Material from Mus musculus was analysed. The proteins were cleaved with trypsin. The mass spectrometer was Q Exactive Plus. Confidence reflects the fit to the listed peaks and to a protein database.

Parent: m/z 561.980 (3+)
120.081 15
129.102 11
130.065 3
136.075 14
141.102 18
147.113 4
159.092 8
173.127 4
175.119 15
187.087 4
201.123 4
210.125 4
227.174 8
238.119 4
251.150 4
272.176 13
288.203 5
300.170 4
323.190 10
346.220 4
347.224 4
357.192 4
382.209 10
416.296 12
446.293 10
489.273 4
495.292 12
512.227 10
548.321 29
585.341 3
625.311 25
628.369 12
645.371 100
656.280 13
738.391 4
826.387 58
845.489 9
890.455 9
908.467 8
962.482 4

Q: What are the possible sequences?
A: {"LHTC[Carbamidomethyl]LLTSLPPLYR": 0.99}

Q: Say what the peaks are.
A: 175.119 [y(1)] | 548.321 [y(4)] | 645.371 [y(5)] | 323.190 [y(5) 2+] | 845.489 [y(7)] | 251.150 [b(2)] | 512.227 [b(4)] | 625.311 [b(5)] | 738.391 [b(6)] | 908.467 [b(8)-H2O] | 173.127 [internal SL-CO] | 201.123 [internal SL] | 227.174 [internal LL] | 136.075 [imm. Y]